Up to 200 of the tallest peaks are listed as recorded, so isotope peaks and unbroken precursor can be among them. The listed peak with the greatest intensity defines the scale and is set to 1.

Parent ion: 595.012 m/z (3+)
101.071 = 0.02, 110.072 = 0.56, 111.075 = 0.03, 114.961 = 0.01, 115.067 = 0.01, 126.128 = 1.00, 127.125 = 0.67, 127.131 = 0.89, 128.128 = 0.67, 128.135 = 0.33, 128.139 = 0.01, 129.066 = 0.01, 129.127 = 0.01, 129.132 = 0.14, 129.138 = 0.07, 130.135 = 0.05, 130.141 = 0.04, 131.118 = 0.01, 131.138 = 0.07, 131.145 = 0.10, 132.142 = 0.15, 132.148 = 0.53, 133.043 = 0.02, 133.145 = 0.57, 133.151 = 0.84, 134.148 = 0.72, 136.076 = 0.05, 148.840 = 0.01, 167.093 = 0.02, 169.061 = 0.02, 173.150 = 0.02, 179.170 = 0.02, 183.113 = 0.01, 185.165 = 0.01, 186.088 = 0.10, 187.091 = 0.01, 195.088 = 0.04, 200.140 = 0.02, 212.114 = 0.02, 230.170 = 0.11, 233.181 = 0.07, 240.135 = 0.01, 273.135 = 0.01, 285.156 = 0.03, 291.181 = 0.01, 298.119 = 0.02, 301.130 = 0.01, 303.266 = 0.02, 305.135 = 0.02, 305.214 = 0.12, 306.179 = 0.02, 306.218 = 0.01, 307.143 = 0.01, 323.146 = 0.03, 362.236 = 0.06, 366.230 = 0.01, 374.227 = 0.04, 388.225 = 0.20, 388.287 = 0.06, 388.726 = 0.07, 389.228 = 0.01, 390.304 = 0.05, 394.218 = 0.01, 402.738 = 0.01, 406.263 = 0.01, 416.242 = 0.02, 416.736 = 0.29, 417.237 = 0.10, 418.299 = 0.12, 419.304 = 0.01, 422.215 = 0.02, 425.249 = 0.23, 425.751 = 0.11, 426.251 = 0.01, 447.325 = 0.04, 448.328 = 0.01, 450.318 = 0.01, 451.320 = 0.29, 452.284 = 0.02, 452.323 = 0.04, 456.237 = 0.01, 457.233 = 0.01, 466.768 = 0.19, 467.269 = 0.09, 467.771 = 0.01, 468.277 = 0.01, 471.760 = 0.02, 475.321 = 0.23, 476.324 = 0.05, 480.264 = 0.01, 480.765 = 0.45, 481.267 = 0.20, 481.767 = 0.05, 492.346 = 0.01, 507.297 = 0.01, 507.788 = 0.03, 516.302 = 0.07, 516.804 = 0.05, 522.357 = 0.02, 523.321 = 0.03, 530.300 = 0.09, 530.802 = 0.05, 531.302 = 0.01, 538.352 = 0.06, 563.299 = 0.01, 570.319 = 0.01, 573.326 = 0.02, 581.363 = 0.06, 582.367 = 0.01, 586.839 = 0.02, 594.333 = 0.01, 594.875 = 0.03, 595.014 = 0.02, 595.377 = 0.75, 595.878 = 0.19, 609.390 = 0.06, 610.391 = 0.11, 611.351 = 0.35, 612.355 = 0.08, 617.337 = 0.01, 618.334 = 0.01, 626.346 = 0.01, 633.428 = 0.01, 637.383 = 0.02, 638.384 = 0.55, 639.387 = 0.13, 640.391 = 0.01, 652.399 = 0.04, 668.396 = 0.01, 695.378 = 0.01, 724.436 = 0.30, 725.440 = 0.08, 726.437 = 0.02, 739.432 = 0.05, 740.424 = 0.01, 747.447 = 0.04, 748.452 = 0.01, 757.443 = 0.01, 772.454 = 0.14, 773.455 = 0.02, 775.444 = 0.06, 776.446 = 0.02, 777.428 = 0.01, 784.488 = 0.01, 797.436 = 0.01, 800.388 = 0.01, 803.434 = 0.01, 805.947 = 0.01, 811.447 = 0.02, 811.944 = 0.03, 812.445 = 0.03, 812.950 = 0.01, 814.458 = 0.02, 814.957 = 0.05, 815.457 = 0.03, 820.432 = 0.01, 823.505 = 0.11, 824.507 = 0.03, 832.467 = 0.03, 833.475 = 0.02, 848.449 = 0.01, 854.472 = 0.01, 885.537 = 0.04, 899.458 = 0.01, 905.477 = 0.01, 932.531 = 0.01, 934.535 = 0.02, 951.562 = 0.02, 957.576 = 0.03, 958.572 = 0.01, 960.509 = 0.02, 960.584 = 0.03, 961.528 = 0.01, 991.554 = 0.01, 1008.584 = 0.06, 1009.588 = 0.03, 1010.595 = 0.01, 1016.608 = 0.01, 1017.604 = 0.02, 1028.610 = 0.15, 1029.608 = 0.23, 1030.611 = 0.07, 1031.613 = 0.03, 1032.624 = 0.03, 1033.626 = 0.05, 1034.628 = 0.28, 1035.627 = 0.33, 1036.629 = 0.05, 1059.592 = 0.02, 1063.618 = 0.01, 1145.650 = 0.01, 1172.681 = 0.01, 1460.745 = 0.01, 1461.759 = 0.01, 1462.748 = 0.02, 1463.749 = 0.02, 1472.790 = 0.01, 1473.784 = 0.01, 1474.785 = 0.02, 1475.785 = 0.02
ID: (tmtpro)-GLYHGQVLC(cam)K(tmtpro) 99%
Modifications: a TMTpro tag on the N-terminus, carbamidomethylation on C9 and a TMTpro tag on K10
Molecular formula: C68[13C]14H133N17[15N]4O20S
Matched intensity: 71%
Bond coverage: 9 of 9
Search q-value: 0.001
Source protein: Trifunctional enzyme subunit alpha, mitochondrial (HADHA, P40939)
Protein's organism: Homo sapiens
Measured neutral mass: 1782.014 Da
Cleavage: one end was not made by the enzyme
Stretches of unproven order: none
Assignments: 101.071 (Imm-Q), 110.072 (Imm-H), 111.075 (Imm-H isotope), 126.128 (tag reporter), 127.125 (tag reporter), 127.131 (tag reporter), 128.128 (tag reporter), 128.135 (tag reporter), 128.139 (tag reporter), 129.127 (tag reporter), 129.132 (tag reporter), 129.138 (tag reporter), 130.135 (tag reporter), 130.141 (tag reporter), 131.138 (tag reporter), 131.145 (tag reporter), 132.142 (tag reporter), 132.148 (tag reporter), 133.043 (Imm-C(cam)), 133.145 (tag reporter), 133.151 (tag reporter), 134.148 (tag reporter), 136.076 (Imm-Y), 167.093 (internal HG-CO), 186.088 (internal GQ), 187.091 (internal GQ isotope), 195.088 (internal HG), 273.135 (internal YH-CO), 285.156 (internal GQV), 301.130 (internal YH), 305.214 (tag ion), 306.179 (y2++), 306.218 (tag ion isotope), 323.146 (internal HGQ), 362.236 (b1), 388.225 (b4++), 388.726 (b4++ isotope), 389.228 (b4++ 2nd isotope), 416.736 (b5++), 417.237 (b5++ isotope), 422.215 (internal HGQV), 447.325 (a2), 448.328 (a2 isotope), 451.320 (y1), 452.323 (y1 isotope), 471.760 (b6-H2O++), 475.321 (b2), 476.324 (b2 isotope), 480.765 (b6++), 481.267 (b6++ isotope), 481.767 (b6++ 2nd isotope), 530.300 (b7++), 530.802 (b7++ isotope), 531.302 (b7++ 2nd isotope), 573.326 (y7++), 586.839 (b8++), 595.014 (p+++), 610.391 (a3), 611.351 (y2), 612.355 (y2 isotope), 638.384 (b3), 639.387 (b3 isotope), 640.391 (b3 2nd isotope), 724.436 (y3), 725.440 (y3 isotope), 726.437 (y3 2nd isotope), 747.447 (a4), 748.452 (a4 isotope), 775.444 (b4), 776.446 (b4 isotope), 814.458 (b5-H2O), 823.505 (y4), 824.507 (y4 isotope), 832.467 (b5), 833.475 (b5 isotope), 934.535 (y5-NH3), 951.562 (y5), 991.554 (y6-NH3), 1008.584 (y6), 1009.588 (y6 isotope), 1010.595 (y6 2nd isotope), 1059.592 (b7), 1145.650 (y7), 1172.681 (b8)

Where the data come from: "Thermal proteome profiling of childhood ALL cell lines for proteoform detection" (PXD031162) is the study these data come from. Organism(s): Homo sapiens. Sample conditions: material: cells; health: childhood B cell precursor acute lymphoblastic leukemia; extract: soluble protein after heat treatment; fraction: 56. The enzyme used for digestion was trypsin. The spectra come from Q Exactive HF, and fragmentation was by HCD.